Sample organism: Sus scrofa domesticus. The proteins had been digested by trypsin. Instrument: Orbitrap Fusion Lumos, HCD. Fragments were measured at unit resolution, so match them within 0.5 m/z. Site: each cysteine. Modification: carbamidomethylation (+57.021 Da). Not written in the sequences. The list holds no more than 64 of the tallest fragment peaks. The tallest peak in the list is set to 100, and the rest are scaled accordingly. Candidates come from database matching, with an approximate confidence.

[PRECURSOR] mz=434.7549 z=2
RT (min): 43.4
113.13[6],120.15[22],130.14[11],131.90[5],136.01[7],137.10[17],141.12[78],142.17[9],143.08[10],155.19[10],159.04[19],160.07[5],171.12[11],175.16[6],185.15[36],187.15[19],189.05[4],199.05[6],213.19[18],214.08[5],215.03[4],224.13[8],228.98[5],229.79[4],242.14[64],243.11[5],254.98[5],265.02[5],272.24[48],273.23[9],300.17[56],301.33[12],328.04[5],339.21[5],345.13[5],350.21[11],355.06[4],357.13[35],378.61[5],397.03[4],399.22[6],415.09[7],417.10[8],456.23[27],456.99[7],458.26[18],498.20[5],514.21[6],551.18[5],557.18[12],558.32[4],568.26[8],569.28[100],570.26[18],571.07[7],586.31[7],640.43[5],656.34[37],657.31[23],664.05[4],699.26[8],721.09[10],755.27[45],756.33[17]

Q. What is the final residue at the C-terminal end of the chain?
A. Residue: lysine (K).

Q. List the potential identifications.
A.
- IWLVDSK[Label:13C(6)15N(2)] - 0.99

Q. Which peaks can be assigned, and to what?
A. 137.10 = y1-H2O, 155.19 = y1, 159.04 = immonium W, 224.13 = y2-H2O, 242.14 = y2, 272.24 = a2, 300.17 = b2, 339.21 = y3-H2O, 357.13 = y3, 456.23 = y4, 569.28 = y5, 570.26 = y5 isotope, 755.27 = y6, 756.33 = y6 isotope